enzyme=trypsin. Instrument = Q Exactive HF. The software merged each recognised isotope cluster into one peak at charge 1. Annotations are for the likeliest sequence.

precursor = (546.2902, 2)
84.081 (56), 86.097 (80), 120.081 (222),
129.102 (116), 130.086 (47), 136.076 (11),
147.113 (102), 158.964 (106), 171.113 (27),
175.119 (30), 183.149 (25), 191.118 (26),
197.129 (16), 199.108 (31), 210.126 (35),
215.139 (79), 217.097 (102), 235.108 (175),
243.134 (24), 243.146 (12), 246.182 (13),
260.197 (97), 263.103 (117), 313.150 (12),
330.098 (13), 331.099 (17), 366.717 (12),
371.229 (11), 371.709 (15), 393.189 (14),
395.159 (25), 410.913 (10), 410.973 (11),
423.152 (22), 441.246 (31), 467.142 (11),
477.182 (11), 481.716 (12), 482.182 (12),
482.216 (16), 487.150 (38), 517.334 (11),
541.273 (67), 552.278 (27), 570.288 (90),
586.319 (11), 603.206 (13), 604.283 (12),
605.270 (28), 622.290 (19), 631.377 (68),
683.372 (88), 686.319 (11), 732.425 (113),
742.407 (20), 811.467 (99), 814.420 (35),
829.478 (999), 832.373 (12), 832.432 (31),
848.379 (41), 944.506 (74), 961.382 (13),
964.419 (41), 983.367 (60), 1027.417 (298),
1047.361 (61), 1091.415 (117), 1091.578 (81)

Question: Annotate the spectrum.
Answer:
* 147.11 = y1
* 260.20 = y2
* 517.33 = y4
* 631.38 = y5
* 732.43 = y6
* 366.72 = y6²⁺
* 829.48 = y7
* 944.51 = y8
* 263.10 = b2
* 129.10 = y1-H2O
* 130.09 = y1-NH3
* 371.23 = y3-H2O
* 811.47 = y7-H2O
* 686.32 = b6-NH3
* 235.11 = a2
* 1091.58 = parent
* 171.11 = int(PT-CO)
* 199.11 = int(PT)
* 215.14 = int(EI-CO)
* 243.13 = int(EI)
* 243.15 = int(NK)
* 313.15 = int(PTN)
* 441.25 = int(PTNK)
* 570.29 = int(PTNKE)
* 683.37 = int(PTNKEI)
* 84.08 = imm K-NH3
* 86.10 = imm L/I
* 120.08 = imm F

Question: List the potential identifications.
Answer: FDPTNKEIK (99%)

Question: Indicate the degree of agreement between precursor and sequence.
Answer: The computed m/z is 546.2902; the error is therefore 0.0 ppm.

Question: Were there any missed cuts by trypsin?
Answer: Number missed: 1, directly after K6.

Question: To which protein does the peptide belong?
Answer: Uncharacterized protein (NCAV_1290, A0A2K5AS50), residues 260 to 268.

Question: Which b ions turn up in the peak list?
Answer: b2.